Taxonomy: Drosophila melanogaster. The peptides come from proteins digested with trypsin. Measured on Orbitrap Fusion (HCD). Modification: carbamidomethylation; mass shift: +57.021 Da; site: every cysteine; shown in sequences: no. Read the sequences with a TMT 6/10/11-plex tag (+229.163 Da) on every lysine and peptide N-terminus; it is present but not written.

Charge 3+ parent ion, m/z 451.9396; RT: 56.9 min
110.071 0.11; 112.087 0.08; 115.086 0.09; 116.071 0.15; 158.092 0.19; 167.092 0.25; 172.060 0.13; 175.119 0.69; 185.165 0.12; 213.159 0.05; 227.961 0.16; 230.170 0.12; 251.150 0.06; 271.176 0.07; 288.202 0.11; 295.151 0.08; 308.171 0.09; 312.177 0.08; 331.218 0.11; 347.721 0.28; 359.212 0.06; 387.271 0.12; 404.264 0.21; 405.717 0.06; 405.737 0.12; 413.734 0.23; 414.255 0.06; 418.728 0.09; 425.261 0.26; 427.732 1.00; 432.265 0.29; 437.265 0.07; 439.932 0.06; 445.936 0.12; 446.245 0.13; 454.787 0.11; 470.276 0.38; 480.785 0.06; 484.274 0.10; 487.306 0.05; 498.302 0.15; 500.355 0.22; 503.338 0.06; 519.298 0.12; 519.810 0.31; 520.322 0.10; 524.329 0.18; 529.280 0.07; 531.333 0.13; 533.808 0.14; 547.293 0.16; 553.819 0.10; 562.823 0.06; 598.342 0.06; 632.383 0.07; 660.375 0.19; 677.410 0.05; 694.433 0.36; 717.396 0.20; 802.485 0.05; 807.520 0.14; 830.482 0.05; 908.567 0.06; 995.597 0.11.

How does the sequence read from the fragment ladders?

The precursor has m/z 451.9396 and charge 3+, which gives a neutral mass of 1352.797 Da.

y series (read from the C-terminus; start 19.018, water plus a proton):
y1 175.119: +156.101 = R
y2 312.177: +137.058 = H
y3 425.261: +113.084 = L/I
y4 524.329: +99.068 = V
y6 694.433: +170.104 = possibly A + V, or G + L/I
From the last y ion to the whole peptide (MH+): 659.37 = an unassigned stretch

b ladder, read from the N-terminal end, beginning with a proton (1.007):
b1 331.218: +330.211 = T with the terminal +229.16
b2 432.265: +101.047 = T
b3 531.333: +99.068 = V
b4 660.375: +129.042 = E
b5 717.396: +57.021 = G
b6 830.482: +113.086 = L/I

The peptide in the match is TTVEGLVLHR, at 1352.798 Da by calculation. The steps do not tell L from I, so the letters chosen there are not shown by the ladders.

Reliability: confident
Marked peaks:
mz,ion
175.119,y1
694.433,y6
432.265,b2
347.721,y6^2
425.261,y3
717.396,b5
158.092,y1-NH3
660.375,b4
524.329,y4
531.333,b3
230.170,tag ion
445.936,precursor-H2O^3
110.071,immonium H
331.218,b1
112.087,immonium R-NH3
295.151,y2-NH3
312.177,y2
632.383,a4
414.255,b2-H2O
503.338,a3
677.410,y6-NH3
830.482,b6
802.485,a6